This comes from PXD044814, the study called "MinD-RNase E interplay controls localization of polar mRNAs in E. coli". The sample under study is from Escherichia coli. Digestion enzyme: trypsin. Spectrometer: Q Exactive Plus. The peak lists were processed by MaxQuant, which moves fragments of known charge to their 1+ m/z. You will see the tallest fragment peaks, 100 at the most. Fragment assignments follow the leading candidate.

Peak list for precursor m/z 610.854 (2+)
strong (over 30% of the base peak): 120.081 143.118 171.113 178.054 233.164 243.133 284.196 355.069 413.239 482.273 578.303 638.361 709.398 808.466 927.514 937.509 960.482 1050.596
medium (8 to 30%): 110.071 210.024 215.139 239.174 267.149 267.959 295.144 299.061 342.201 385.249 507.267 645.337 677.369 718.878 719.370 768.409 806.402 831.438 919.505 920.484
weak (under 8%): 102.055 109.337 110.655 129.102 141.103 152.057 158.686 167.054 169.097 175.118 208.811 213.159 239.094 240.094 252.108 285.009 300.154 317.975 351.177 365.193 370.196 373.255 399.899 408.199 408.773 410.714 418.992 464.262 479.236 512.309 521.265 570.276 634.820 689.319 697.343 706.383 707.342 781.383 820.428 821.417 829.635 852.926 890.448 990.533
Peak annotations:
- 482.273: y4+
- 638.361: y6+ +GV
- 709.398: y7+ +A
- 808.466: y8+ +V
- 937.509: y9+ +E
- 1050.596: y10+ +L
- 171.113: b2+ +AV
- 284.196: b3+ +L
- 413.239: b4+ +E
- 512.309: b5+ +V
- 990.533: b10+
- 213.159: y2-H2O+
- 464.262: y4-H2O+
- 919.505: y9-H2O+
- 920.484: y9-NH3+
- 143.118: a2+
- 215.139: internal LE-CO
- 243.133: internal LE
- 252.108: internal HN
- 300.154: internal EVA
- 342.201: internal VLE
- 351.177: internal VHN
- 365.193: internal AGVH
- 408.199: internal GVHN
- 102.055: E immonium
- 110.071: H immonium
Best hit: AVLEVAGVHNVL
Chance of being right: 99%
Alternatives: none
Modifications: none | Molecular formula: C55H93N15O16 | Calculated mass: 1219.6925 Da | Matched intensity: 53% | Bonds covered: 7 of 11 | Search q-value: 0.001 | From protein: Small ribosomal subunit protein uS5 (rpsE, P0A7W3) | Protein positions: 113-124 | Taxon: Escherichia coli | Precursor neutral mass: 1219.693 Da | Termini: one end was not made by the enzyme | Order not fixed by the main ion series: A1-V2, G7-V8, H9-N10, V11-L12